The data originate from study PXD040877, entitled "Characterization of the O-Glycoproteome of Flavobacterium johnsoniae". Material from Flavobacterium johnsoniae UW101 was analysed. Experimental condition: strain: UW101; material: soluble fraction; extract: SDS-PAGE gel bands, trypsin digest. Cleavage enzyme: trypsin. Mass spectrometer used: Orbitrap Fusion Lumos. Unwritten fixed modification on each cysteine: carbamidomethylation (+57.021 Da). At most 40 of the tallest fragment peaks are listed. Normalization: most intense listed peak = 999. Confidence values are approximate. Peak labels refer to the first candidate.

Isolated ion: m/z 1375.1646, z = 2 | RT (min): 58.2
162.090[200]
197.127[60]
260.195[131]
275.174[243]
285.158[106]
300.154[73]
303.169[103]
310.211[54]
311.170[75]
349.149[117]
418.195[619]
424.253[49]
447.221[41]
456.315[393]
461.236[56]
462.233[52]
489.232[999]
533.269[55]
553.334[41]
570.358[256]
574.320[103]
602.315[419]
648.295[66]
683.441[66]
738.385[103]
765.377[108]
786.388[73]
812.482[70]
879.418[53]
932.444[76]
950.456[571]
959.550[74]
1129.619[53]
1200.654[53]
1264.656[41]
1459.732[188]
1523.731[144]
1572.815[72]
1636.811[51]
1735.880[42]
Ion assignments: 162.090: a(1), 197.127: int PV, 260.195: y(2), 275.174: a(2), 285.158: b(2)-H2O, 300.154: int IDA, 303.169: b(2), 310.211: int PVL, 311.170: int NPV, 349.149: int YNA, 418.195: b(3), 424.253: int INPV, 456.315: y(4), 461.236: a(4), 462.233: int ALYN, 489.232: b(4), 553.334: y(5)-NH3, 570.358: y(5), 574.320: a(5), 602.315: b(5), 683.441: y(6), 765.377: b(6), 812.482: y(7), 879.418: b(7), 932.444: b(8)-H2O, 950.456: b(8), 959.550: y(8), 1129.619: y(10)-CH4SO, 1200.654: y(11)-CH4SO, 1264.656: y(11), 1459.732: y(14)-CH4SO, 1523.731: y(14), 1572.815: y(15)-CH4SO, 1636.811: y(15), 1735.880: y(16)-CH4SO
Shortlist:
* (ac)-FIDALYNAYIGSDASM(ox)FEINPVLK (90%)
Formula: C127H189N27O39S | Precursor mass error: -7.6 ppm | Share of listed intensity explained: 94% | Backbone bonds with an ion: 16 of 23 | Species: Flavobacterium johnsoniae | Precursor neutral mass: 2748.315 Da